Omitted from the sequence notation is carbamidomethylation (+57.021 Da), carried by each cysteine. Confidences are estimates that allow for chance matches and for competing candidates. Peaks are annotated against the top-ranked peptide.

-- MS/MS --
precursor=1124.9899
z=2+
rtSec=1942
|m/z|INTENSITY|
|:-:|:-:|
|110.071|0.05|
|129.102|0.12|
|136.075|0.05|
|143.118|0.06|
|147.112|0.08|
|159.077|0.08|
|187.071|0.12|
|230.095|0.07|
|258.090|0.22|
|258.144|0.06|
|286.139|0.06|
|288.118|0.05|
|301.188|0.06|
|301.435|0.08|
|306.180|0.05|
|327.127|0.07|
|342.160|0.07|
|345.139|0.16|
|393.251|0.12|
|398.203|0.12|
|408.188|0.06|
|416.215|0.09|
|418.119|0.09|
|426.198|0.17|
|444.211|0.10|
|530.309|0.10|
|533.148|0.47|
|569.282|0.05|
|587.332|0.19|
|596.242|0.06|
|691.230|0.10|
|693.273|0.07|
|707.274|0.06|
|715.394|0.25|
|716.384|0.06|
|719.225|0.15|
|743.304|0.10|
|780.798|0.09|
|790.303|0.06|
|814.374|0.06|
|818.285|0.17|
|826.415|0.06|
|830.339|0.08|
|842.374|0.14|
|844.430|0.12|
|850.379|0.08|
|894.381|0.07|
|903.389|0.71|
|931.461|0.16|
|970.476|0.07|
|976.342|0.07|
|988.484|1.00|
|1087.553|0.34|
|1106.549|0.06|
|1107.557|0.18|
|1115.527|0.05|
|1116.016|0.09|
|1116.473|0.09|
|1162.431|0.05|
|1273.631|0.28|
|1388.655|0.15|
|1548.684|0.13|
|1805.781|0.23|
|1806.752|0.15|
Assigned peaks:
mz,ion
110.07,imm. H
129.10,a2
147.11,y1
159.08,int(GT)
187.07,int(GE)
230.10,int(PC-CO)
258.09,int(PC)
258.14,b3
288.12,int(TGE)
345.14,int(GTGE)
393.25,y3
416.22,a5
418.12,int(PCC)
426.20,b5-H2O
444.21,b5
530.31,y4
533.15,int(PCCD)
587.33,y5
715.39,y7
719.23,int(PCCDW)
826.42,y8-H2O
844.43,y8
894.38,y16-H2O++
903.39,y16++
931.46,y9
970.48,y10-H2O
976.34,b9
988.48,y10
1087.55,y11
1116.47,prec-NH3++
1162.43,b10
1273.63,y12
1388.66,y13
1548.68,y14
1805.78,y16
Assignment: VGTGEPCCDWVGSEGAGHFVK 0.99
Mods: only the fixed ones
Molecular formula: C96H141N27O32S2
Calculated mass: 2247.9677 Da
Precursor error: -1.1 ppm
Bond coverage: 14 of 20
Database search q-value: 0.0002
Organism: Equus caballus
Precursor neutral mass: 2247.965 Da
Order not shown by the fragments: V1-T3, G4-E5, P6-C7, G15-A16, F19-V20

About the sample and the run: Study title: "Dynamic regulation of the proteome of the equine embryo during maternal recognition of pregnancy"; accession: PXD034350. The sample material stems from Equus caballus. Recorded for this sample: material: embryo (conceptus). Digestion: trypsin. Note that the data were acquired on Q Exactive HF with HCD fragmentation.